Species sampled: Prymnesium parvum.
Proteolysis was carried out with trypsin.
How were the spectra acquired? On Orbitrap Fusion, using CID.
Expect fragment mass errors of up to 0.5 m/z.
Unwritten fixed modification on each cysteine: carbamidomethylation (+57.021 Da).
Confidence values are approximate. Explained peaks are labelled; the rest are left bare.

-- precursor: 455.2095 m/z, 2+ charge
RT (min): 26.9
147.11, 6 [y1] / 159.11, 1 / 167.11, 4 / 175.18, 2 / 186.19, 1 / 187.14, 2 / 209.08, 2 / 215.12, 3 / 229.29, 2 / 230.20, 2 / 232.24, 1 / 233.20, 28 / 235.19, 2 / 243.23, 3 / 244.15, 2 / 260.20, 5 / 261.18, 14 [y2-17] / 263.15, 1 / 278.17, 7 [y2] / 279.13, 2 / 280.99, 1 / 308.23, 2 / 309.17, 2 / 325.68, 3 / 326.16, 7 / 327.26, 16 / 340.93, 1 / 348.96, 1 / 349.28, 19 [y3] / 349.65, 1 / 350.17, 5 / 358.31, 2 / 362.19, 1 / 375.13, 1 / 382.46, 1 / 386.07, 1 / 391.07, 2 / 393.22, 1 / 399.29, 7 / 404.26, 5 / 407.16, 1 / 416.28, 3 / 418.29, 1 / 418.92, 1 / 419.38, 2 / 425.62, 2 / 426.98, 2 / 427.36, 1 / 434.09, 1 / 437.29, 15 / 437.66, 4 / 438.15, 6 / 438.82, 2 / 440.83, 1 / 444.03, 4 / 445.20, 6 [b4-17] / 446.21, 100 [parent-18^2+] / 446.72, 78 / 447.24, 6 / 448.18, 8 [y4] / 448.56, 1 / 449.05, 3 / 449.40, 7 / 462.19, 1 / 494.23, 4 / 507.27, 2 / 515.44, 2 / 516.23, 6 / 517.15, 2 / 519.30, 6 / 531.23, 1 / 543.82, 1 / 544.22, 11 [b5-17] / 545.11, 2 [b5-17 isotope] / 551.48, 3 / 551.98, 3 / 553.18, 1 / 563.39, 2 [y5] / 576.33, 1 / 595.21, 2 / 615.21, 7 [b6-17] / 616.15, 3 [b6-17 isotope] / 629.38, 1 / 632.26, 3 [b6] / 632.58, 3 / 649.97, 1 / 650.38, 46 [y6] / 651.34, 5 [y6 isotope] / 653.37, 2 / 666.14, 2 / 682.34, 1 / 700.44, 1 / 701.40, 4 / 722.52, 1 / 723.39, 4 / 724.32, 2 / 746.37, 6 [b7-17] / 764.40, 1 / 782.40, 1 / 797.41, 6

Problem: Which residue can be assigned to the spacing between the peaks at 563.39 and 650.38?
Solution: Taking the difference yields 86.99, in agreement with serine (S), residue mass 87.03.

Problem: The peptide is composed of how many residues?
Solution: It has 8 residues.

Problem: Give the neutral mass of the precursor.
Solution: Using (m/z − 1.00728) × 2, the mass is 908.404 Da.

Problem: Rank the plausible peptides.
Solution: QMSDVAMK, confident, 99%

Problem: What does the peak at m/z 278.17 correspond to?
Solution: m/z 278.17 is labelled y2, which refers to the last 2 residues (MK), charge 1+.

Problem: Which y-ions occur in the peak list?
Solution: y1, y2, y3, y4, y5 and y6.

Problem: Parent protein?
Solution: Sugar phosphate transporter domain-containing protein (AB1Y20_015977, A0AB34K2X2), residues 15 to 22.

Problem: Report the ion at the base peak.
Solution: The peak at m/z 446.21 is parent-18^2+: the whole peptide after loss of water.